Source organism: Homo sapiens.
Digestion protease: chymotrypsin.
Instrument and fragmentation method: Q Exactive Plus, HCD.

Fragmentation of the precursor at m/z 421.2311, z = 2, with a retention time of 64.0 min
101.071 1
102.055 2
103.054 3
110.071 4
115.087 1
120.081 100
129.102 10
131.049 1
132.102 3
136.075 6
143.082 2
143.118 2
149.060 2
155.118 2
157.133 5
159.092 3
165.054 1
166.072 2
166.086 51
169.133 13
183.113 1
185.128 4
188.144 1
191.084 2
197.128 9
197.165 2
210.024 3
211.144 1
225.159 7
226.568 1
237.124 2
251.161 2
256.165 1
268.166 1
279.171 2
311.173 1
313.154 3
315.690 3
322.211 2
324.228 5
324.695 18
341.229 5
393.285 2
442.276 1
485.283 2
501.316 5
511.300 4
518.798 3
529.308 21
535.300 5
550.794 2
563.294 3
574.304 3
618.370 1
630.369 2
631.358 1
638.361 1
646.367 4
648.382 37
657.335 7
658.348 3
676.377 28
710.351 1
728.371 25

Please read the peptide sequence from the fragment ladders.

The 2+ precursor at m/z 421.2311 corresponds to a neutral mass of 840.448 Da.

y series read C-terminus first; origin at water plus a proton (19.018):
y1 166.086: +147.068 = F
y2 313.154: +147.068 = F
y? 657.335: +344.181 = a gap that this step does not resolve
y? 728.371: +71.036 = A
From the last y ion up to MH+: 113.08 = L/I

b ladder (N-terminus first), start = proton (1.007):
b2 185.128: +184.121 = perhaps A + L/I (order unknown)
b3 341.229: +156.101 = R
b4 442.276: +101.047 = T
b5 529.308: +87.032 = S
b6 676.377: +147.069 = F
The whole peptide (MH+ - H2O) lies 147.07 above the last b ion, matching F

The match is the peptide IARTSFF. Its calculated mass is 840.449 Da. The masses do not tell L from I, so that choice is not read from the ladders.

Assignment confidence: firm
Ion assignments: immonium F (120.081) | a2 (157.133) | y1 (166.086) | b2 (185.128) | y2 (313.154) | b3 (341.229) | b4 (442.276) | a5 (501.316) | b5-H2O (511.300) | b5 (529.308) | a6 (648.382) | y5 (657.335) | b6 (676.377) | y6 (728.371)